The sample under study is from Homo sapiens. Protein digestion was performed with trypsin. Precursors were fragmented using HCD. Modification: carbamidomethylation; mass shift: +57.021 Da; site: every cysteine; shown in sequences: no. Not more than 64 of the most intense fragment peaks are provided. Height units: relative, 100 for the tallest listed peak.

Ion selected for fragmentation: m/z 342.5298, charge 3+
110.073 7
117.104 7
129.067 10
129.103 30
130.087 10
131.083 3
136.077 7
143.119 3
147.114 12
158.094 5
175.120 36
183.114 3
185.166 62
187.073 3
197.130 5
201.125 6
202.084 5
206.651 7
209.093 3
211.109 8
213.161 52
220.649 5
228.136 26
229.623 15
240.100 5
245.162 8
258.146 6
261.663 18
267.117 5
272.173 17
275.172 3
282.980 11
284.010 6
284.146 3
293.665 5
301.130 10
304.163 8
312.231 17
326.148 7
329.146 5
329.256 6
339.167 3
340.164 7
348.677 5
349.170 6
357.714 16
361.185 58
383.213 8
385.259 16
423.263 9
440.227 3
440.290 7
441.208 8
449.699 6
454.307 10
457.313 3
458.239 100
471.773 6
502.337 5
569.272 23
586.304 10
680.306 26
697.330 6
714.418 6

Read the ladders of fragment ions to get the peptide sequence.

The 3+ precursor at m/z 342.5298 corresponds to a neutral mass of 1024.568 Da.

Here is the y series, read from the C-terminus and starting from water plus a proton (19.018):
y1 175.120: +156.102 = R
y2 304.163: +129.043 = E
y3 361.185: +57.022 = G
y4 458.239: +97.054 = P
y5 586.304: +128.065 = Q
Difference between MH+ and the last y ion: 439.27 = a gap that this step does not resolve

b series, N-terminal residue first, counted from a proton (1.007):
b2 213.161: +212.154 = a gap that may be L/I + V (this step gives no order)
b3 312.231: +99.070 = V
b4 440.290: +128.059 = Q

These steps get as far as <212.154>VQQPGER, leaving the gaps open.

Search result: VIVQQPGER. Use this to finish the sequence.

The gap of 212.154 is VI, calculated 212.152.
The whole peptide comes to 1024.567 Da, against 1024.568 measured.

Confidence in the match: very high, 99%
Marked peaks: y1-NH3 at 158.094, y1 at 175.120, a2 at 185.166, internal GE at 187.073, b2 at 213.161, internal VQ at 228.136, y4²⁺ at 229.623, y2 at 304.163, b3 at 312.231, y6-H2O²⁺ at 348.677, y6-NH3²⁺ at 349.170, y3 at 361.185, b4-NH3 at 423.263, y4-H2O at 440.227, b4 at 440.290, y4-NH3 at 441.208, y4 at 458.239, y5-NH3 at 569.272, y5 at 586.304, y6-NH3 at 697.330